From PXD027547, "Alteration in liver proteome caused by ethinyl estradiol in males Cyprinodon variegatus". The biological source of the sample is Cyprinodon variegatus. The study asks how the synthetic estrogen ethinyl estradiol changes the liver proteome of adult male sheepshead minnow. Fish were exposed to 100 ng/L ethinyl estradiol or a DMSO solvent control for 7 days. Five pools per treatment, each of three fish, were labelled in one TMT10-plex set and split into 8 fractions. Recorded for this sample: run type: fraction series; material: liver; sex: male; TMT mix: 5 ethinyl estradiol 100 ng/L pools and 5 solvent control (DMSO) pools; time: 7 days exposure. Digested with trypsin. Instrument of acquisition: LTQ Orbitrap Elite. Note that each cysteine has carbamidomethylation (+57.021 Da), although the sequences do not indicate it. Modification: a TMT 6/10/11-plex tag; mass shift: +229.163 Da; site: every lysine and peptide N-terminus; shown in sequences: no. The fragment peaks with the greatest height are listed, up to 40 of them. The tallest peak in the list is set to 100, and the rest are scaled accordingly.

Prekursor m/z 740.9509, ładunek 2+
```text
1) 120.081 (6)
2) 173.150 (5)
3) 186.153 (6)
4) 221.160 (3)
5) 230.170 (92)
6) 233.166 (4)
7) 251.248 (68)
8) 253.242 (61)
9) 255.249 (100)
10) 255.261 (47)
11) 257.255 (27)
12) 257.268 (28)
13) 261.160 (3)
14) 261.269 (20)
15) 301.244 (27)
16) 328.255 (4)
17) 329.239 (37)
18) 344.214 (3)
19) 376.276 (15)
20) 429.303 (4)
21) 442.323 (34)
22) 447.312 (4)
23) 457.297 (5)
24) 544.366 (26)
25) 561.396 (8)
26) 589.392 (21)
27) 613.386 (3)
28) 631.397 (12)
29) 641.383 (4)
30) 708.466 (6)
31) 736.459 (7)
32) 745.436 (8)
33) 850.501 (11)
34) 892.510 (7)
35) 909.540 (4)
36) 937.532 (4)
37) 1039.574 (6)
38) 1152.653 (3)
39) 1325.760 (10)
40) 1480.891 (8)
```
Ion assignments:
ion	m/z
imm. F	120.08
cleaved tag	230.17
a1	301.24
b1	329.24
y1	376.28
y2-18	429.30
b2	442.32
y2	447.31
y3	544.37
a3	561.40
b3	589.39
y4-18	613.39
y4	631.40
a4	708.47
b4	736.46
y5	745.44
b5	850.50
y6	892.51
a6	909.54
b6	937.53
y7	1039.57
y8	1152.65
p	1480.89
Assignment: VLFFNSPAK
Estimated confidence: 99%
Error: +1.2 ppm; Explained intensity: 47%; Protein: 26S proteasome non-ATPase regulatory subunit 8 (A0A3Q2C9F3); Taxon: Cyprinodon variegatus; Observed mass: 1479.887 Da